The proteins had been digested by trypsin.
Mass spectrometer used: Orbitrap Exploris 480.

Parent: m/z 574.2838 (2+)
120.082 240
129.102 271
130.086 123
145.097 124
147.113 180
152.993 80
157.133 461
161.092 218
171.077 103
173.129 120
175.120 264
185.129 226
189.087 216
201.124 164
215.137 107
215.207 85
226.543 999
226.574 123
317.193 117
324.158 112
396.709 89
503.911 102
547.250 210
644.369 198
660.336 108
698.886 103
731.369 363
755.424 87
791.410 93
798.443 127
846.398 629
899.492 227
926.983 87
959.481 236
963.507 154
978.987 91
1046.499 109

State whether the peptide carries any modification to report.
No, nothing to report.

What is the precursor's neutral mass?
That works out to 1146.553 Da: (m/z − 1.00728) × 2.

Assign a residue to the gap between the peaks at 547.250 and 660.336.
The separation is 113.086, consistent with leucine or isoleucine (L/I) at residue mass 113.084.

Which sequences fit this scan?
TSLDALDDAAR, probability 99%

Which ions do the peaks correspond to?
  175.120 y1
  317.193 y3
  547.250 y5
  660.336 y6
  731.369 y7
  846.398 y8
  959.481 y9
  189.087 b2
  171.077 b2-H2O
  161.092 a2

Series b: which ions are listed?
b2.

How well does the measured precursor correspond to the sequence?
With a calculated m/z of 574.2831, the error comes to +1.2 ppm.

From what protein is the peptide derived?
TPR-like protein (FOMPIDRAFT_1047733, S8EHH3, Fomitopsis schrenkii), residues 905 to 915.